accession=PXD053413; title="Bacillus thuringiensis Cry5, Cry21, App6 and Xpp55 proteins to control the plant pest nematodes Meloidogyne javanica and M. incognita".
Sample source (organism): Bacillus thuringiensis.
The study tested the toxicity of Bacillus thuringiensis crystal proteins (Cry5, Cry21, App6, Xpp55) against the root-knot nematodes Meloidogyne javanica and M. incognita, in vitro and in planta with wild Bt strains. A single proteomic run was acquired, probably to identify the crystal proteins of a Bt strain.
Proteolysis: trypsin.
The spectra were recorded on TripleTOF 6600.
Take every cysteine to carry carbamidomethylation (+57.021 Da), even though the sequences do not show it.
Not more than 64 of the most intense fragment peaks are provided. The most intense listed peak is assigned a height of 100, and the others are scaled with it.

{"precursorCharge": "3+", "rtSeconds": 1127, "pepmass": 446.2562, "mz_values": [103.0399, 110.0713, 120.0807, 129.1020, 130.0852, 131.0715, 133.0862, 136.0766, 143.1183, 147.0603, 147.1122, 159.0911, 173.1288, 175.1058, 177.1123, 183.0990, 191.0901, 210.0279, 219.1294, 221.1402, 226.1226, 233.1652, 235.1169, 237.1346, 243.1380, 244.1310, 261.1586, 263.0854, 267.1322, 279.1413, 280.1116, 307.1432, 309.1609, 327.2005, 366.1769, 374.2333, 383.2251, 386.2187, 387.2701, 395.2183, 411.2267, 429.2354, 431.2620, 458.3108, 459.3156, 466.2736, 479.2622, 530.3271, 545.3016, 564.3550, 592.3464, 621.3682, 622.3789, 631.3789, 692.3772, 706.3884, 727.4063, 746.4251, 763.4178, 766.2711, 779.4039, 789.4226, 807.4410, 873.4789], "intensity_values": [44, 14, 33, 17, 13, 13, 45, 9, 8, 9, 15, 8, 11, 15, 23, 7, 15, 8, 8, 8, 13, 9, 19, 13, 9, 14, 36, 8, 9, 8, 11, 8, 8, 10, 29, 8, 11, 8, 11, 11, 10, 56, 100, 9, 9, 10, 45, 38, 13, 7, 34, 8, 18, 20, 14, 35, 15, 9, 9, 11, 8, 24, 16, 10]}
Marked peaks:
m/z 431.2620: y4+
m/z 479.2622: b4+
m/z 530.3271: y5+
m/z 261.1586: y2+
m/z 706.3884: b6+
m/z 592.3464: b5+
m/z 366.1769: b3+
m/z 789.4226: b7-H2O+
m/z 631.3789: y6+
m/z 129.1020: y1-H2O+
m/z 807.4410: b7+
m/z 727.4063: y7-H2O+
m/z 147.1122: y1+
m/z 110.0713: imm. H
m/z 244.1310: y2-NH3+
m/z 130.0852: y1-NH3+
m/z 237.1346: b2+
m/z 395.2183: b7-H2O++
m/z 564.3550: a5+
Top hit: VHELLNTVGLNK
Conf.: 99%
Elemental formula: C59H101N17O18
Calculated mass: 1335.7510 Da
Precursor mass error: -3.2 ppm
Matched intensity: 45%
Bond coverage: 9 of 11
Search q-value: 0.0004